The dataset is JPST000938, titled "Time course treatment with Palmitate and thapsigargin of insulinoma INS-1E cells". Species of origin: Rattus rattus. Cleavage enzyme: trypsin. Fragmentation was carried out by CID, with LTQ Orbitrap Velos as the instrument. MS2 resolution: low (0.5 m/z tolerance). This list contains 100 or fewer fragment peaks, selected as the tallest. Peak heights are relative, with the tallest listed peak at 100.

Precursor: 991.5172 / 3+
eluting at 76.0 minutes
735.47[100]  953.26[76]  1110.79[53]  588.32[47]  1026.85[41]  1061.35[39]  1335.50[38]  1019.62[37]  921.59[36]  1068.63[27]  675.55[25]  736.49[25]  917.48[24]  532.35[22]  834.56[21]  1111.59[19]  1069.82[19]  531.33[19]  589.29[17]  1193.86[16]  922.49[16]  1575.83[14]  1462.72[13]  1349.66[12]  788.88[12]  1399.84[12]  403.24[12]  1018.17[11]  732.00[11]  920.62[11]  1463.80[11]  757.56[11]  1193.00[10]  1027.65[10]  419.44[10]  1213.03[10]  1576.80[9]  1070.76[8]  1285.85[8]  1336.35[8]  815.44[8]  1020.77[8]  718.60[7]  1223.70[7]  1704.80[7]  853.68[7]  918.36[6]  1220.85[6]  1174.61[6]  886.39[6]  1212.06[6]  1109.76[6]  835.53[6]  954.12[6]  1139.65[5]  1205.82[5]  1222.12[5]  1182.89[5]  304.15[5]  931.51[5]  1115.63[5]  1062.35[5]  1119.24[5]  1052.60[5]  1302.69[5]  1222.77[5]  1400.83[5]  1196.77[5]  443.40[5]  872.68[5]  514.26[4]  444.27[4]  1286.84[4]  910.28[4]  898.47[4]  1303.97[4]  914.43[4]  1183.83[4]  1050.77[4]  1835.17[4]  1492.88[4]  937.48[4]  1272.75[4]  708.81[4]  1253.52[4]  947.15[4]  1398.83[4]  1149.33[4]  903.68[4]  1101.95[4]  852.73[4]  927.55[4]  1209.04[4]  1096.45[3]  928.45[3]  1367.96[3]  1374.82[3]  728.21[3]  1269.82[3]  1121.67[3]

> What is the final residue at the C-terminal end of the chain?
Arginine (R).

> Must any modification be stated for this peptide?
Yes, record an iTRAQ 8-plex tag on the N-terminus.

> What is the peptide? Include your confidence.
[iTRAQ8plex]-NLPQYVSNELLEEAFSVFGQVER
P(correct): 0.99
Alternatives: none close

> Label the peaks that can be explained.
304.15 -> y(2), 403.24 -> y(3), 419.44 -> b(1), 531.33 -> y(4), 532.35 -> b(2), 588.32 -> y(5), 589.29 -> y(5) isotope, 675.55 -> b(9)++, 732.00 -> b(10)++, 735.47 -> y(6), 736.49 -> y(6) isotope, 757.56 -> b(4), 788.88 -> b(11)++, 834.56 -> y(7), 835.53 -> y(7) isotope, 917.48 -> b(13)++, 920.62 -> b(5), 921.59 -> y(8), 922.49 -> y(8) isotope, 953.26 -> b(14)++, 1019.62 -> b(6), 1020.77 -> b(6) isotope, 1026.85 -> b(15)++ or y(18)++, 1061.35 -> b(16)-H2O++, 1068.63 -> y(9), 1069.82 -> y(9) isotope, 1110.79 -> b(17)-H2O++, 1121.67 -> y(10)-H2O, 1139.65 -> y(10), 1193.00 -> b(18)++, 1285.85 -> b(20)++, 1335.50 -> b(21)++, 1349.66 -> b(9), 1399.84 -> b(22)++, 1462.72 -> b(10), 1463.80 -> b(10) isotope, 1575.83 -> b(11), 1576.80 -> b(11) isotope, 1704.80 -> b(12)

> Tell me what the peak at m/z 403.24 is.
The peak at m/z 403.24 comes from y(3), that is, the last 3 residues (VER), charge 1+.